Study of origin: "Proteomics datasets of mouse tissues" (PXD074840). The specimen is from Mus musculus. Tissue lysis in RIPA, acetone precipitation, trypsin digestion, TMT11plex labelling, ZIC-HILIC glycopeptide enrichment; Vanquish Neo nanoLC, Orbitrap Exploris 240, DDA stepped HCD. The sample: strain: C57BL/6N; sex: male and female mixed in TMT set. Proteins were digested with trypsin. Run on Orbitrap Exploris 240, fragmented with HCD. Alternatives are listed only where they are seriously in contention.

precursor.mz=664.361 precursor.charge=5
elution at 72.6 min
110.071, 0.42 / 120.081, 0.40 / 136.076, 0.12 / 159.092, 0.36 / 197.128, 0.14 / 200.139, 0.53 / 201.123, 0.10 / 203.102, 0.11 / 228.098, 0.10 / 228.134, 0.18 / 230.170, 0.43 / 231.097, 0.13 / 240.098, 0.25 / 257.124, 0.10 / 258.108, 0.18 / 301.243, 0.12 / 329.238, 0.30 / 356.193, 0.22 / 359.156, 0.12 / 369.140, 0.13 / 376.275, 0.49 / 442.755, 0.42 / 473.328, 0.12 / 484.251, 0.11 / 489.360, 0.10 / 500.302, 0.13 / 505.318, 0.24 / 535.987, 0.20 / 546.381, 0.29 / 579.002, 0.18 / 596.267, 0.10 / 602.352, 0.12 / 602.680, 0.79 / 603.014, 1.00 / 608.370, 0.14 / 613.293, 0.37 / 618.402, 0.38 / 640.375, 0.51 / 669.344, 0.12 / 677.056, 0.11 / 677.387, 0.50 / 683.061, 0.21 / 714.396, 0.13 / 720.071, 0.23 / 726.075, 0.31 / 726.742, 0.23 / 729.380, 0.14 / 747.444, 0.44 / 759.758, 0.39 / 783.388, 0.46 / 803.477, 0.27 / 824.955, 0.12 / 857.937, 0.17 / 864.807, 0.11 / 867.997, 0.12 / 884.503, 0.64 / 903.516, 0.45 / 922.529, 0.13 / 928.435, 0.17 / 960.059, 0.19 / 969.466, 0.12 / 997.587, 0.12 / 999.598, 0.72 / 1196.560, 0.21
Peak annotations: {"376.28": "y1", "505.32": "y2", "618.40": "y3", "747.44": "y4", "884.50": "y5", "442.76": "y5++", "997.59": "y6", "803.48": "y10++", "535.99": "y10+++", "868.00": "y11++", "579.00": "y11+++", "903.52": "y12++", "602.68": "y12+++", "960.06": "y13++", "640.38": "y13+++", "683.06": "y14+++", "726.08": "y15+++", "759.76": "y16+++", "864.81": "y19+++", "228.13": "b2", "356.19": "b3", "484.25": "b4", "613.29": "b5", "928.44": "b8", "596.27": "b5-NH3", "200.14": "a2", "201.12": "int(IS)", "203.10": "int(TE-CO)", "231.10": "int(TE)", "240.10": "int(QE-H2O)", "257.12": "int(QQ)", "258.11": "int(QE)", "359.16": "int(TEQ)", "110.07": "H immonium", "230.17": "intact tag", "603.01": "y12+++ isotope"}
Hits:
- NLQQEISDLTEQIAEGGK[TMT6plex]HIHELEK[TMT6plex], 0.99
Modifications: a TMT 6/10/11-plex tag on K18 and a TMT 6/10/11-plex tag on K25
Chemical formula: C138[13C]8H239N37[15N]2O48
Bond coverage: 19 of 24
Neutral mass: 3316.769 Da
Residues the ladder does not order: N1-L2, S7-D8, G16-H19